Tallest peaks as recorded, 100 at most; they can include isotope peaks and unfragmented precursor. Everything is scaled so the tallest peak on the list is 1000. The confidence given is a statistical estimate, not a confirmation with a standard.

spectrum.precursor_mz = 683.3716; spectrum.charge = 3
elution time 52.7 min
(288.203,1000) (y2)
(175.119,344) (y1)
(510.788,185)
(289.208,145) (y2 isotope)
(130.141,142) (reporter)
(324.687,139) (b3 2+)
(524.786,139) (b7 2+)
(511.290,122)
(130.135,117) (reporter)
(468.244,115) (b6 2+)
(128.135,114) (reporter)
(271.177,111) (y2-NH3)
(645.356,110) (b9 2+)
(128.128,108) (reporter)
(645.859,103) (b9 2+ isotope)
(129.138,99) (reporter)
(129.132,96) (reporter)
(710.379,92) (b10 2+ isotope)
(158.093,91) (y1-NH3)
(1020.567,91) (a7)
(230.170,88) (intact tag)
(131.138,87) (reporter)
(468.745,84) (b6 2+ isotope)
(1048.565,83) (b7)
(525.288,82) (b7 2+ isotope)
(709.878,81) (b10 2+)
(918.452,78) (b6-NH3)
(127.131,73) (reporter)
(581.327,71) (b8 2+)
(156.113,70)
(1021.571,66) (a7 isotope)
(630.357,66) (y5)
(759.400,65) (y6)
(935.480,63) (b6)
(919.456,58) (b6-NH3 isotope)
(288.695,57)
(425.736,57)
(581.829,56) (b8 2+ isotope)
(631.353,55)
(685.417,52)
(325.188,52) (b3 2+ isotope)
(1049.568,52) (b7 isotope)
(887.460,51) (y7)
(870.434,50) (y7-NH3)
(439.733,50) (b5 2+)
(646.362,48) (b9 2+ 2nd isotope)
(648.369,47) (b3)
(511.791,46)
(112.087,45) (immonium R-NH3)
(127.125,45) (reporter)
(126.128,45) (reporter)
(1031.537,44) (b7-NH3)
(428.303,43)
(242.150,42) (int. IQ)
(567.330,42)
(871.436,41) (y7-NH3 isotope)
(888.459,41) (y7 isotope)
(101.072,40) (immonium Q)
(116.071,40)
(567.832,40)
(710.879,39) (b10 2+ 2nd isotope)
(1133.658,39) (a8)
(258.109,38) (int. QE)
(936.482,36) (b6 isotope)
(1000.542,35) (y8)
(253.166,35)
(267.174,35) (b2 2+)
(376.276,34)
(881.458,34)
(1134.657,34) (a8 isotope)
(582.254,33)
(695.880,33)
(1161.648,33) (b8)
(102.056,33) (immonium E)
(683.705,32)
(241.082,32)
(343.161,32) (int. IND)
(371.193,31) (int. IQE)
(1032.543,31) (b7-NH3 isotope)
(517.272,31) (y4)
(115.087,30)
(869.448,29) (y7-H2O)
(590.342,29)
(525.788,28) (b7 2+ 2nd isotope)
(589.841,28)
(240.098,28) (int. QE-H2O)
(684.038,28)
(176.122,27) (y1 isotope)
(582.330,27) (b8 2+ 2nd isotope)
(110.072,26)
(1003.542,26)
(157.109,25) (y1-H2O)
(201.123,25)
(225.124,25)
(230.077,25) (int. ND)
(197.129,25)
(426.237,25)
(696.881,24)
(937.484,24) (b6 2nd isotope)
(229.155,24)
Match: [+229.1629]-FRDTEGLIQEINDLR [near certain, 99%]
Molecular formula: C86[13C]4H147N24[15N]O29; Precursor mass error: +1.4 ppm; Share of listed intensity explained: 81%; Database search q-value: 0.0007; Source protein: Liprin-beta-1 (Ppfibp1, Q8C8U0); Position in protein: 197-211; Stretches of unproven order: F1-R2, T4-E5, N12-D13

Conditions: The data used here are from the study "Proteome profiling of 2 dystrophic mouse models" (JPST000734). The sample under study is from Mus musculus. For digestion, trypsin was used. Instrument used: Q Exactive. Fragmentation used: HCD.